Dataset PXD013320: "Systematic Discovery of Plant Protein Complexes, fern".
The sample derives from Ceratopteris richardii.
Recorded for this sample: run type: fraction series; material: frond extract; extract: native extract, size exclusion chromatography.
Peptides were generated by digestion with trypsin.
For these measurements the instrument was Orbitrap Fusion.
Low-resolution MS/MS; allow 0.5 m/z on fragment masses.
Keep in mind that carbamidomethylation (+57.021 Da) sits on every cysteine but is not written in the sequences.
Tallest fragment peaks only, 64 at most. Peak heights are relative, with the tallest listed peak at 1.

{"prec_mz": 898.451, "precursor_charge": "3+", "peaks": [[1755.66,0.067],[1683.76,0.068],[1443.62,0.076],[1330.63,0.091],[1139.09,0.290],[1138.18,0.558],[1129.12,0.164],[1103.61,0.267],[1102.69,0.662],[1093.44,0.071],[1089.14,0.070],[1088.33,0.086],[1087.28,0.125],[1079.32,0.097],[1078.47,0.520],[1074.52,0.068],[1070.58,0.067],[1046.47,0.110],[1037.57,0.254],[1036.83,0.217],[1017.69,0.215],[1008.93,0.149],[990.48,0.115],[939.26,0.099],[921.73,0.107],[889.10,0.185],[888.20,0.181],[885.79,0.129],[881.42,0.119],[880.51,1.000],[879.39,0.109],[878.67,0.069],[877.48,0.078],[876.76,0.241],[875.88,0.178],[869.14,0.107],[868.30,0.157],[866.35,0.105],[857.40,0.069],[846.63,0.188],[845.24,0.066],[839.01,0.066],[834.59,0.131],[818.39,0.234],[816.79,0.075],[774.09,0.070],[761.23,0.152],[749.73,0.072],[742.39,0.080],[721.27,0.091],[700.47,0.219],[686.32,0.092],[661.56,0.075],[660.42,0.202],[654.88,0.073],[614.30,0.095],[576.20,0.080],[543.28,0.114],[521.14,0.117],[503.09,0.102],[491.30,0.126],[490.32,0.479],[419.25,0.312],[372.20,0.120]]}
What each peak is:
y3 +PFR 419.25
y4 +A 490.32
y6 +GI 660.42
y8 +GT 818.39
y10 +AT 990.48
y11 +L 1103.61
y21++ 1087.28
b4 521.14
b12 1330.63
b13 +I 1443.62
b16++ +M[Oxidation]LA 888.20
b19++ +TGT 1017.69
b20++ +G 1046.47
b21++ +I 1102.69
b22++ +A 1138.18
y18-H2O++ 921.73
b3-H2O 372.20
b21-H2O++ 1093.44
b22-H2O++ 1129.12
b16-H2O++ or b16-NH3++ 879.39
y4 isotope 491.30
y6 isotope 661.56
Rank 1: EM[Oxidation]LMPTDPNATIIM[Oxidation]LATGTGIAPFR (65%); else EMLM[Oxidation]PTDPNATIIM[Oxidation]LATGTGIAPFR (20%)
The site of the modification is ambiguous.
Protein match: Ferredoxin--NADP reductase, chloroplastic (KP509_32G074200, A0A8T2QW06); Organism: Ceratopteris richardii; Neutral mass: 2692.331 Da